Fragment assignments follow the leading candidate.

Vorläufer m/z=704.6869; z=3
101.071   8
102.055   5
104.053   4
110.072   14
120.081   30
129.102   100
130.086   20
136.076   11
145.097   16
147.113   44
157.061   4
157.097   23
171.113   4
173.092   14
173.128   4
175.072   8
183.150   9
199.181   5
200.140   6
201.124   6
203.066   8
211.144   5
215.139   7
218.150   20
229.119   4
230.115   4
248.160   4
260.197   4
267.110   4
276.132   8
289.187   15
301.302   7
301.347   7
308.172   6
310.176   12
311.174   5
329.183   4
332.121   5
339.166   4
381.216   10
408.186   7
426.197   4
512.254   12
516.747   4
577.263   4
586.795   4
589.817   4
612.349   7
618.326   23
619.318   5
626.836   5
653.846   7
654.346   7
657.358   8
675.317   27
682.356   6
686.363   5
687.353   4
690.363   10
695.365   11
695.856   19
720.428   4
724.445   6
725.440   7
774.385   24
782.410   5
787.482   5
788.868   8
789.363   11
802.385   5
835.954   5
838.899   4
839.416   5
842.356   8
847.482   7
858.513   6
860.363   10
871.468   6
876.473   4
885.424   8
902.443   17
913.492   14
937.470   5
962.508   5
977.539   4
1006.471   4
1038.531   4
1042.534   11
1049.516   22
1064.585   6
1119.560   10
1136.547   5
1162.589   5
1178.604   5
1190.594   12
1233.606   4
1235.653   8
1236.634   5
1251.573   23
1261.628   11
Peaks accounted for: 101.071 [Q immonium], 102.055 [E immonium], 104.053 [M immonium], 110.072 [H immonium], 120.081 [F immonium], 129.102 [y1-H2O], 130.086 [y1-NH3], 147.113 [y1], 171.113 [b2], 260.197 [y2], 308.172 [b3], 612.349 [y5], 618.326 [y11-NH3^2+], 626.836 [y11^2+], 842.356 [b8-H2O], 913.492 [y8], 1042.534 [y9], 1235.653 [y11-NH3]
Interpretation: VAHSFNCTPIEGMLSHQLK (very high, 99%)
Modified residues: none | Explained intensity: 32% | Backbone bonds with an ion: 8 of 18 | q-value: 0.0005 | Protein: Proliferation-associated protein 2G4 (Pa2g4, P50580) | Position in protein: 173-191 | Organism: Mus musculus | Neutral mass: 2111.039 Da | Order not shown by the fragments: V1-A2, S4-T8, P9-I10, G12-L14, S15-Q17

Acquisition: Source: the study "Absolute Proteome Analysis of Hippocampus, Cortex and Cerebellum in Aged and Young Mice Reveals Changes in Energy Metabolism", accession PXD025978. Sample: Mus musculus. The sample: strain: C57BL/10J; extract: SDS lysate, MED FASP LysC and trypsin digest. Proteins were subjected to digestion with trypsin. Spectra were recorded on Q Exactive HF using HCD fragmentation.